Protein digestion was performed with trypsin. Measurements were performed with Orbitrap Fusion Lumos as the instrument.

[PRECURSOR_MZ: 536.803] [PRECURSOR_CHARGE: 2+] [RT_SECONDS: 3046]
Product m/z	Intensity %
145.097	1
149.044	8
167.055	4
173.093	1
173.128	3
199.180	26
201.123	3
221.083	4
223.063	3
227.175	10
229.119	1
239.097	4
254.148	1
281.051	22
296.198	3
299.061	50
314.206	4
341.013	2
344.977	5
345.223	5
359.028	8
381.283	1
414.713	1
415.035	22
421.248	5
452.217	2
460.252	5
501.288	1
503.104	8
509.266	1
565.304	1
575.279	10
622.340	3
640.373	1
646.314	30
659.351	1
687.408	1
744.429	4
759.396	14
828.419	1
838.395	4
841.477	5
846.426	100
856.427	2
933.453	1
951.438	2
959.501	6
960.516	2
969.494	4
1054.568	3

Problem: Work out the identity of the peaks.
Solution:
345.223: y3 +LGR
460.252: y4 +D
575.279: y5 +D
646.314: y6 +A
759.396: y7 +L
846.426: y8 +S
959.501: y9 +L
227.175: b2 +LL
314.206: b3 +S
841.477: b8
828.419: y8-H2O
414.713: y8-H2O^2
296.198: b3-H2O
199.180: a2
173.128: int LS-CO
201.123: int LS
229.119: int DL

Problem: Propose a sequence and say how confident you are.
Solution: LLSLADDLGR (confidence 99%)